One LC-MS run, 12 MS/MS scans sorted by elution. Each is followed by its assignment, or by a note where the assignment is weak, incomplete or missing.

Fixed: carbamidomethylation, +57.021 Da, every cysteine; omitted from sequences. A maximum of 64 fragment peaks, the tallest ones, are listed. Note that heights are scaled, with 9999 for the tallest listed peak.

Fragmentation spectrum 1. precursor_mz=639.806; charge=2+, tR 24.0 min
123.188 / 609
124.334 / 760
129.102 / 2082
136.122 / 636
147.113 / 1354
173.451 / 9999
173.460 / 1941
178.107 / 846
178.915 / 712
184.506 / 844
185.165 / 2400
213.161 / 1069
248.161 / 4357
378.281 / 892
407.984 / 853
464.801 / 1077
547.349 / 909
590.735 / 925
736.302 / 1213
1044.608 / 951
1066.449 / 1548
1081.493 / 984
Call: LVDSKDEEDTK
Confidence: 90%
Protein's organism: Fusobacterium nucleatum
Ion assignments: y2 = 248.161, a2 = 185.165, y1-H2O = 129.102, y9 = 1066.449, y1 = 147.113, y6 = 736.302, b2 = 213.161

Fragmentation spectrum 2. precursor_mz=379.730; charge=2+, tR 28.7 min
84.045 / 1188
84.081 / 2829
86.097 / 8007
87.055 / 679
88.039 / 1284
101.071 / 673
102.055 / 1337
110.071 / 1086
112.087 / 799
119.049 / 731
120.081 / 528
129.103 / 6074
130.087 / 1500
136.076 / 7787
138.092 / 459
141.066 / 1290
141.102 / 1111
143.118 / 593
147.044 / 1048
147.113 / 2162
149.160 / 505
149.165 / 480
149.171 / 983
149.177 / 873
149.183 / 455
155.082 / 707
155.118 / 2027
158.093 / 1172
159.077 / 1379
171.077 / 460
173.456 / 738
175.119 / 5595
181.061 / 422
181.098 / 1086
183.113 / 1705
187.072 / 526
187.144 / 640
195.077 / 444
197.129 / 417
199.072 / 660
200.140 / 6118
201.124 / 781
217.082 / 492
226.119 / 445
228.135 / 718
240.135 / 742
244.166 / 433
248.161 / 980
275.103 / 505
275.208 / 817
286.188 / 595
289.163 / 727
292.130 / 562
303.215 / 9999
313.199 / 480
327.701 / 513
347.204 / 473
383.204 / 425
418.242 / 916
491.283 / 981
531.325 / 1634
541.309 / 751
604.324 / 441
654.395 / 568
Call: no peptide assigned

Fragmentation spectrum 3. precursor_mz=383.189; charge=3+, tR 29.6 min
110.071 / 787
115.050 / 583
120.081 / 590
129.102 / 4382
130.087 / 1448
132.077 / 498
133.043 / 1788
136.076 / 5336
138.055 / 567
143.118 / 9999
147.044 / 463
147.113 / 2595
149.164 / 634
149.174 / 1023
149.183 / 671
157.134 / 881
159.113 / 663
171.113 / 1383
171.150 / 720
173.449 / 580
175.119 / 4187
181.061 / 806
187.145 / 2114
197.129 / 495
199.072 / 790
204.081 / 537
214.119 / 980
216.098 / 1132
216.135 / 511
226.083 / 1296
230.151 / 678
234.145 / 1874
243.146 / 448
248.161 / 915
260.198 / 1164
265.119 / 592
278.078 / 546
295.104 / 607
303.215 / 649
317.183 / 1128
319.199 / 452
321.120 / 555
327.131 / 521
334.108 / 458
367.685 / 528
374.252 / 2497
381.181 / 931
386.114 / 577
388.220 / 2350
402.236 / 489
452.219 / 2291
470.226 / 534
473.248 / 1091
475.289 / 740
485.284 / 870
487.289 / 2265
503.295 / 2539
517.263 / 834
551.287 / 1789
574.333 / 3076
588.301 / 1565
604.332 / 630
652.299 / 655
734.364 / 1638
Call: GIENCAEAKR
Confidence: 99%
Protein's organism: Fusobacterium nucleatum
Ion assignments: a2 = 143.118, y1 = 175.119, y5 = 574.333, y4 = 503.295, y3 = 374.252, immonium C(cam) = 133.043, y6 = 734.364, b2 = 171.113, y4-H2O = 485.284, y2 = 303.215, y6++ = 367.685, y4-H2O++ = 243.146

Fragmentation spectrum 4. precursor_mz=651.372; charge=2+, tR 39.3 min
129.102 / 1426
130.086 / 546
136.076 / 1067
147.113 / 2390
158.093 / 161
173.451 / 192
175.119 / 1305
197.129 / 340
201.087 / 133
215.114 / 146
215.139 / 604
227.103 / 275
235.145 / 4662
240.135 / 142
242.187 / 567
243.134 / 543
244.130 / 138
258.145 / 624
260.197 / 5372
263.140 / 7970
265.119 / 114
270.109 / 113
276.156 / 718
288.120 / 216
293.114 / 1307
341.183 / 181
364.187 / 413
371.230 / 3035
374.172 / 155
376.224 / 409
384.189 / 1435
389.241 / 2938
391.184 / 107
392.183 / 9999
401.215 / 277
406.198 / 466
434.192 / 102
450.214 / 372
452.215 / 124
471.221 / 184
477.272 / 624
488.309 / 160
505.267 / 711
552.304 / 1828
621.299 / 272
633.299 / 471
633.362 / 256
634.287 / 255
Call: no peptide assigned

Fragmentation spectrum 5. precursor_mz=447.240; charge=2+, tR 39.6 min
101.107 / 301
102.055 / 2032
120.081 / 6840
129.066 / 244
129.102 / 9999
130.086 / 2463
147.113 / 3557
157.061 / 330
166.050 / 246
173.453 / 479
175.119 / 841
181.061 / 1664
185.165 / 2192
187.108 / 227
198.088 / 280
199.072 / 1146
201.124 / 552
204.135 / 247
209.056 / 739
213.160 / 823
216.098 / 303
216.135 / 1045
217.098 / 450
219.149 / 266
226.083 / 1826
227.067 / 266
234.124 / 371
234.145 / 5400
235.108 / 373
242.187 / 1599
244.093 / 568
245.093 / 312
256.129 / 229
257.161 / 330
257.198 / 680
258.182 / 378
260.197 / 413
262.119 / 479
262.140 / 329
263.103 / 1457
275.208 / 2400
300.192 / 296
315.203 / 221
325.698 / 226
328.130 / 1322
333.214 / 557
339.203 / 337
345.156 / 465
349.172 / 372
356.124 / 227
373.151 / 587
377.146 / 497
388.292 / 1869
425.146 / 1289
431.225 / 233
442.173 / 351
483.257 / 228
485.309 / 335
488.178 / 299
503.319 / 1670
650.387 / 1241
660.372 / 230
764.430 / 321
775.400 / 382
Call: ENFDLKK
Confidence: 98%
Protein's organism: Fusobacterium nucleatum
Ion assignments: y1-H2O = 129.102, immonium F = 120.081, y1 = 147.113, y1-NH3 = 130.086, y2 = 275.208, a1 = 102.055, y3 = 388.292, b2-H2O = 226.083, y4 = 503.319, y5 = 650.387, y2-H2O = 257.198, b3-H2O = 373.151, b2 = 244.093, internal-NFD = 377.146, y2-NH3 = 258.182, y4-H2O = 485.309, y6 = 764.430, a2 = 216.098, immonium K = 101.107, b4-H2O = 488.178, b2-NH3 = 227.067, y5++ = 325.698

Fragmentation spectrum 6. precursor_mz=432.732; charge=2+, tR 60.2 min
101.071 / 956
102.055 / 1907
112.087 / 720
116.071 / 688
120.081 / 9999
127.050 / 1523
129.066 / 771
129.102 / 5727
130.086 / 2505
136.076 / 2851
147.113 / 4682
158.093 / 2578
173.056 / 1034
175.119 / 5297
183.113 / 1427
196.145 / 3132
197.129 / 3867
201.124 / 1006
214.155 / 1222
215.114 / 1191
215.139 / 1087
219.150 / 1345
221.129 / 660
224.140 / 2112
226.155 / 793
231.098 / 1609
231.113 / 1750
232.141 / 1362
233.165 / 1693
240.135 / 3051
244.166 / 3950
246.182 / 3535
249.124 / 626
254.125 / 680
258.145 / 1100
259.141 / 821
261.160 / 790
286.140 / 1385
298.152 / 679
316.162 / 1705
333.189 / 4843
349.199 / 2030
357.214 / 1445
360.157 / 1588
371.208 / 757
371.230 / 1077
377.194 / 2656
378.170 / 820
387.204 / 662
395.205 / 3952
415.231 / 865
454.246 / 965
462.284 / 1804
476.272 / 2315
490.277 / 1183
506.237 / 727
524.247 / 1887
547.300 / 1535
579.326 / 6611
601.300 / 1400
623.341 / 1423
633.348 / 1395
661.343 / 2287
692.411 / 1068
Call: GDLFVGTR
Confidence: 55%
Ion assignments: immonium F = 120.081, y5 = 579.326, y1 = 175.119, y3 = 333.189, y1-NH3 = 158.093, y3-NH3 = 316.162, b3 = 286.140, a3 = 258.145, y6 = 692.411, b2 = 173.056, y4-NH3 = 415.231, y2-NH3 = 259.141, immonium R-NH3 = 112.087
Further peaks fit a co-eluting peptide: RGYIGNLEYGR, charge 3, m/z 433.23; its peaks: y2 = 232.141, b3 = 377.194, y3 = 395.205, b4 = 490.277, y4 = 524.247, b5 = 547.300, b6 = 661.343

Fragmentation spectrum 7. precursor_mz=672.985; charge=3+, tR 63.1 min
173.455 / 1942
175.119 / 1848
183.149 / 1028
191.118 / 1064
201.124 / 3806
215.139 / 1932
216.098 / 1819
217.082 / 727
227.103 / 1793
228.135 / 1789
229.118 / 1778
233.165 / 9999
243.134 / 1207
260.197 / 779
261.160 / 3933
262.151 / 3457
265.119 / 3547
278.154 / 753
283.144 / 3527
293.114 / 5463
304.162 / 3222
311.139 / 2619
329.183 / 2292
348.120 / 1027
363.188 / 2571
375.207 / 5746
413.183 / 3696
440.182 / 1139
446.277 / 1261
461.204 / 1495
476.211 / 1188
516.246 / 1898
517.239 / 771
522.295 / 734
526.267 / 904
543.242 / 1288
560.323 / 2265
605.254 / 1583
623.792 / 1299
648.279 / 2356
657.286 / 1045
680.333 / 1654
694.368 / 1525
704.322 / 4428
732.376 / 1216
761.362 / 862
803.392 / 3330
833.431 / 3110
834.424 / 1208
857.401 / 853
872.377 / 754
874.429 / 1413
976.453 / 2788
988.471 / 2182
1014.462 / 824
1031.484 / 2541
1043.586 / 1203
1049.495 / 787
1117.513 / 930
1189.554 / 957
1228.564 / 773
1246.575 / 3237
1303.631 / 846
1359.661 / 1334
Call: unidentified

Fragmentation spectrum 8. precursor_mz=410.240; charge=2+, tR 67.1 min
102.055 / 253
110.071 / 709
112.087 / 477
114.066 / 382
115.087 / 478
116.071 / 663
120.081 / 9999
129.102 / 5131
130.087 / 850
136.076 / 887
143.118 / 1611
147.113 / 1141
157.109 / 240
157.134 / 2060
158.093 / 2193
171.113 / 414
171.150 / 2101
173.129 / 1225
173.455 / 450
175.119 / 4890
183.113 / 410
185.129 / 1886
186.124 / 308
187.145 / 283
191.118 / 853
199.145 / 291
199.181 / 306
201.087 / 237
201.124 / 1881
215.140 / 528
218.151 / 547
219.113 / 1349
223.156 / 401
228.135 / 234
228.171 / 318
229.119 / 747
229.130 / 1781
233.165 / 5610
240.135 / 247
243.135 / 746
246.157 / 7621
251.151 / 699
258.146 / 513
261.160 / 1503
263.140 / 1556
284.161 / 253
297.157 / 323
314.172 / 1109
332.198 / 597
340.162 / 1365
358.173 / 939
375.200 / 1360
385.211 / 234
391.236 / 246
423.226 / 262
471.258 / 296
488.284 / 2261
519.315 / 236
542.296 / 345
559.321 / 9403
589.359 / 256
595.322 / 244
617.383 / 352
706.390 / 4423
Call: IFAIEAR
Confidence: 95%
Protein's organism: Fusobacterium nucleatum
Ion assignments: immonium F = 120.081, y5 = 559.321, y2 = 246.157, a2 = 233.165, y1 = 175.119, y6 = 706.390, y4 = 488.284, y1-NH3 = 158.093, internal-AI-CO = 157.134, internal-AI = 185.129, y2-NH3 = 229.130, b2 = 261.160, y3 = 375.200, internal-FA = 219.113, internal-AIE = 314.172, y3-NH3 = 358.173, internal-FA-CO = 191.118, internal-IE = 243.135, b3 = 332.198, internal-IE-CO = 215.140, immonium R-NH3 = 112.087, y5-NH3 = 542.296, y4-NH3 = 471.258, immonium E = 102.055, y1-H2O = 157.109, internal-EA = 201.087, internal-AIEA = 385.211

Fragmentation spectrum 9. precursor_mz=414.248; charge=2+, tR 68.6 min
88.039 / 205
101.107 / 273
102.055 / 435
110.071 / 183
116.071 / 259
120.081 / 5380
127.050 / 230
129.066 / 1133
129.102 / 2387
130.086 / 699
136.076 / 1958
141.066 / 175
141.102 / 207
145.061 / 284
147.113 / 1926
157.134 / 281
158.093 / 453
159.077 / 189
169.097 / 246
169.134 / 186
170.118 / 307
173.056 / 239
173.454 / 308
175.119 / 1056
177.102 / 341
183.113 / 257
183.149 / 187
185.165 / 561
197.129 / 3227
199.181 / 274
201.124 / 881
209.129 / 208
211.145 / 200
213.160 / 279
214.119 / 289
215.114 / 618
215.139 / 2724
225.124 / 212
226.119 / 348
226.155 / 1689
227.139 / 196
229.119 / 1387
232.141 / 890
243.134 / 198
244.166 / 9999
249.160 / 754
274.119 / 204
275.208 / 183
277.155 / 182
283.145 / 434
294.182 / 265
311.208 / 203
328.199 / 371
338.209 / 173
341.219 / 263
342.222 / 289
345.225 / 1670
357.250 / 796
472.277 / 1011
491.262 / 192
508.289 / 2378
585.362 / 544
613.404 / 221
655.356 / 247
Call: EIIDIPK
Confidence: 90%
Protein's organism: Fusobacterium nucleatum
Ion assignments: y2 = 244.166, a2 = 215.139, y1-H2O = 129.102, y1 = 147.113, y2-H2O = 226.155, y4 = 472.277, y3 = 357.250, y1-NH3 = 130.086, y5 = 585.362, a1 = 102.055, immonium K = 101.107, b2-H2O = 225.124, immonium D = 88.039, b2 = 243.134, y2-NH3 = 227.139, b3-H2O = 338.209

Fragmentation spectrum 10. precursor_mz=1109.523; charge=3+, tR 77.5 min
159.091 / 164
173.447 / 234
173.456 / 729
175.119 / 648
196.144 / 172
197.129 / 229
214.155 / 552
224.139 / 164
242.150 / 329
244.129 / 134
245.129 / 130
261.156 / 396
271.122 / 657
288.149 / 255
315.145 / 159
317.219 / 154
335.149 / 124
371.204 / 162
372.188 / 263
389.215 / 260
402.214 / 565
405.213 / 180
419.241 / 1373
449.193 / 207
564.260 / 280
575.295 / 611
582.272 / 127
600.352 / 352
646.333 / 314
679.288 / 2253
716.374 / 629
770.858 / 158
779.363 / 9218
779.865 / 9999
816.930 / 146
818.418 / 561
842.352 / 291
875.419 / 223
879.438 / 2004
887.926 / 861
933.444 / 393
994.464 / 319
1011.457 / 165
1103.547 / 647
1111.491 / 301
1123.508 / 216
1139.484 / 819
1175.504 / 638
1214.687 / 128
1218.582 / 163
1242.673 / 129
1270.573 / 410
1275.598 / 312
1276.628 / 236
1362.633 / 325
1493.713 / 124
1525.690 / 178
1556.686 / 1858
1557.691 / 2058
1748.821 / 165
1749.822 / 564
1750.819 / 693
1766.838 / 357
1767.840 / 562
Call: unassigned

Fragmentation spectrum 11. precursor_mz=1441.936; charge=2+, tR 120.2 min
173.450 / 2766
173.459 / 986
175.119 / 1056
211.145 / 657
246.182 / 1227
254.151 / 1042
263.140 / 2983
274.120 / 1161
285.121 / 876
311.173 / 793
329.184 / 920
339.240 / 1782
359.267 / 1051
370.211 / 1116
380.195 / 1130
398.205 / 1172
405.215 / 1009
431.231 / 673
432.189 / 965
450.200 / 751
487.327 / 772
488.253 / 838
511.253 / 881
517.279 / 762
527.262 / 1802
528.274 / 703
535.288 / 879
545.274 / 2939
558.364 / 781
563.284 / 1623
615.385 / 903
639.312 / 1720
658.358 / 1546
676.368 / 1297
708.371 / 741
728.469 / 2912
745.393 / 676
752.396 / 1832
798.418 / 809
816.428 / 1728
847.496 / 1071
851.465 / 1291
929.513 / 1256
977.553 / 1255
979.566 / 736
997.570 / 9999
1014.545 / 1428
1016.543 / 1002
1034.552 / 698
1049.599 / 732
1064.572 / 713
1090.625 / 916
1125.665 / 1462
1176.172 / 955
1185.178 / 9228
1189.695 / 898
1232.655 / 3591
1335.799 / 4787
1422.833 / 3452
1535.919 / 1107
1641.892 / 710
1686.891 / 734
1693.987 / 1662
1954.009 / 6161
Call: unassigned

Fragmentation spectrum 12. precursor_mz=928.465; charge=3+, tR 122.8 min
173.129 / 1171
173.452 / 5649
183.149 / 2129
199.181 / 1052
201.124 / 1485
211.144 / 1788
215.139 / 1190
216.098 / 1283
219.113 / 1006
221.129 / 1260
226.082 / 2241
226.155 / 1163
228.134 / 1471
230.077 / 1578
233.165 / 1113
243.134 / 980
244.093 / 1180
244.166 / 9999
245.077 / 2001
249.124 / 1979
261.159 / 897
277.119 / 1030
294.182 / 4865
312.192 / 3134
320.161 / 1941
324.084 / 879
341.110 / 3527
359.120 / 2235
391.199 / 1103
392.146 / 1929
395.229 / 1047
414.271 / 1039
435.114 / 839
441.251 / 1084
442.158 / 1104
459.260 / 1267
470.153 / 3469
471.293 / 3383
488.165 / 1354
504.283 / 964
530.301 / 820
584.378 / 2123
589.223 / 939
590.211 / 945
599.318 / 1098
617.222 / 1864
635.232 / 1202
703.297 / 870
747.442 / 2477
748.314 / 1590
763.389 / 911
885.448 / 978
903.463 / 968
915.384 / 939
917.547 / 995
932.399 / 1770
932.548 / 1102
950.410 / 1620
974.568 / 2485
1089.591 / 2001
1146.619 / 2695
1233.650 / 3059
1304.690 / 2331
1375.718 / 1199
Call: unassigned

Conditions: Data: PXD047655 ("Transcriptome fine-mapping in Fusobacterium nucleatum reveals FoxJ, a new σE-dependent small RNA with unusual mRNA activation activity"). The sample comes from Fusobacterium nucleatum subsp. nucleatum ATCC 23726. The study maps transcript 5' and 3' ends in Fusobacterium nucleatum and characterises FoxJ, a sigma E-dependent small RNA. Proteomics compared cells overexpressing FoxJ from a plasmid with empty-plasmid controls, by analysis of an excised SDS gel band and by label-free total proteome analysis. The sample: strain: ATCC 23726; material: cells; genome: NZ_CP028109.1. Digest: trypsin. These are HCD spectra acquired on Orbitrap Fusion.